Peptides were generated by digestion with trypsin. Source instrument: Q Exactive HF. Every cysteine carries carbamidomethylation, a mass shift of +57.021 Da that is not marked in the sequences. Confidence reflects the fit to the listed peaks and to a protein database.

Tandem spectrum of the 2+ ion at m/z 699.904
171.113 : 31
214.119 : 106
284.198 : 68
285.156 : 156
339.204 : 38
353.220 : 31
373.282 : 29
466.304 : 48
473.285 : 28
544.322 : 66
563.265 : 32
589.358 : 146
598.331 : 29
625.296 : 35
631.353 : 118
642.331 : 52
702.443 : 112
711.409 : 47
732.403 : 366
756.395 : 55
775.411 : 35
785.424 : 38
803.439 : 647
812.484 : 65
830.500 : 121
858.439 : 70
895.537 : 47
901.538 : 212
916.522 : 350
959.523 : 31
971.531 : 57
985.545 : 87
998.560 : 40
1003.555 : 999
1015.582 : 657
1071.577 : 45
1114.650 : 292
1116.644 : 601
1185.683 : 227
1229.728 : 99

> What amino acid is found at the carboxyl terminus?
Lysine [K].

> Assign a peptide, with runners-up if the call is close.
1) VNAVNAQISELLK: 99%

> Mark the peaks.
1015.582 = y9 | 1114.650 = y10 | 1185.683 = y11 | 901.538 = y8 | 285.156 = b3 | 589.358 = y5 | 830.500 = y7 | 702.443 = y6 | 214.119 = b2 | 812.484 = y7-H2O | 998.560 = y9-NH3 | 373.282 = y3
Probable co-eluting peptide: AVILSLATSAAIGGR, charge 2, m/z 700.42; its peaks: 171.113 = b2 | 284.198 = b3 | 473.285 = y5 | 544.322 = y6 | 631.353 = y7 | 732.403 = y8 | 803.439 = y9 | 916.522 = y10 | 1003.555 = y11 | 1116.644 = y12 | 1229.728 = y13